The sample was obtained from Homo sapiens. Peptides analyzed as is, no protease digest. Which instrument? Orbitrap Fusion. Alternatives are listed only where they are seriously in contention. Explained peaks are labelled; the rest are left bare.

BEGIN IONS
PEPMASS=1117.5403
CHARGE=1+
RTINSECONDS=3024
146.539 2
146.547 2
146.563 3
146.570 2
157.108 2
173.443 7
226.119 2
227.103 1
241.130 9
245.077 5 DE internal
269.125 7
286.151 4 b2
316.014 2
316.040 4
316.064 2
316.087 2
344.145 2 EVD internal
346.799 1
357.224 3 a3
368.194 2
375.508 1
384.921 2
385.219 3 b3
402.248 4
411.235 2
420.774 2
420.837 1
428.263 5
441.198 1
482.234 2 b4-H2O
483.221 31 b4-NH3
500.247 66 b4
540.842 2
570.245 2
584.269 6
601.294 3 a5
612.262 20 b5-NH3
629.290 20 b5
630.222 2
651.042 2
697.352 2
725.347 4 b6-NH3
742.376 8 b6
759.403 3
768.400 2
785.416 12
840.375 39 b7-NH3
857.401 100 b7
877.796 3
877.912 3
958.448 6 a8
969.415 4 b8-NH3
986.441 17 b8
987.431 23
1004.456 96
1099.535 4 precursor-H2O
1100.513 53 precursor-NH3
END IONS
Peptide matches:
1. REVDEIDEI, high, 99%
Calculated mass: 1116.5299 Da
Bonds covered: 7 of 8
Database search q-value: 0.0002